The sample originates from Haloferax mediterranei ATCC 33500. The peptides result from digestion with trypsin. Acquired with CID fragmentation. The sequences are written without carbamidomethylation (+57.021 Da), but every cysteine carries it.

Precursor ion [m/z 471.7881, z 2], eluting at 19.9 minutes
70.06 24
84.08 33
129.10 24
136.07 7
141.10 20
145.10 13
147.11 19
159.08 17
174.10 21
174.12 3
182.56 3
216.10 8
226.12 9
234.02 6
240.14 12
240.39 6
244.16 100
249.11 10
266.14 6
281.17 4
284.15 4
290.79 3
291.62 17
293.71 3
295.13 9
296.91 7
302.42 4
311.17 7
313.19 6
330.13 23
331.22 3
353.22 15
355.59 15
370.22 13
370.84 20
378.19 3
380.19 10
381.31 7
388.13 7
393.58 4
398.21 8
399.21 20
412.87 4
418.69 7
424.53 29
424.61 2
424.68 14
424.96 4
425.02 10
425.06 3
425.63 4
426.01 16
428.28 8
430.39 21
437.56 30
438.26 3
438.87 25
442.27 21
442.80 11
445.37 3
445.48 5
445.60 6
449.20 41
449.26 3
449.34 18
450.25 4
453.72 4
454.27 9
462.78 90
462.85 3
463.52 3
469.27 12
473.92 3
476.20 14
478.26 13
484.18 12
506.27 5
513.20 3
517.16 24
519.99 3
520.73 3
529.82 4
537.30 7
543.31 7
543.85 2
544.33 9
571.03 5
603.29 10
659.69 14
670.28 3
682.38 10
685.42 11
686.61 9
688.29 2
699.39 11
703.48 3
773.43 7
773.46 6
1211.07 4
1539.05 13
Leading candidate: EKGVTAIPK - leaning
Neutral mass: 941.562 Da
Labelled peaks: 70.06 = immonium P, 84.08 = immonium K-NH3, 129.10 = y1-H2O, 240.14 = b2-H2O, 244.16 = y2, 428.28 = y4, 462.78 = parent-H2O^2, 682.38 = b7-NH3, 685.42 = y7, 699.39 = b7